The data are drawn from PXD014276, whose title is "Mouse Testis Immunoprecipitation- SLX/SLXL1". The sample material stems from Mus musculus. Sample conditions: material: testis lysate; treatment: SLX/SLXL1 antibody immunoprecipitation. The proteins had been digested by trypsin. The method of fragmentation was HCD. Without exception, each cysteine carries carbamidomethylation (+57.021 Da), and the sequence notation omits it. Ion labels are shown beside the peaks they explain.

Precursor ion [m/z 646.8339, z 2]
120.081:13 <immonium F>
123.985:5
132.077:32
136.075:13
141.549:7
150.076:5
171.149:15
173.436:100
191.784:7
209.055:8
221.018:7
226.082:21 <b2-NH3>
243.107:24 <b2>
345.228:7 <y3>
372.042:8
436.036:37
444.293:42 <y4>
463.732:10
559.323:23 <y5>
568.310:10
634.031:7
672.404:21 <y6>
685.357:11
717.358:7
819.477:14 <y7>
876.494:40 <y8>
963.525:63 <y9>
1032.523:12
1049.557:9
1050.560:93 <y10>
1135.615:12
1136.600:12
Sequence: NQSSGFLDVGLR, probability 99%
Elemental formula: C55H89N17O19; Theoretical neutral mass: 1291.6521 Da; Precursor error: +0.9 ppm; Share of listed intensity explained: 52%; Bond coverage: 8 of 11; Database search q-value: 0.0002; Protein match: C2 domain-containing protein 3 (C2cd3, Q52KB6); Protein positions: 1153-1164; Species: Mus musculus; Measured neutral mass: 1291.653 Da; Order taken from the database: N1-Q2, G10-R12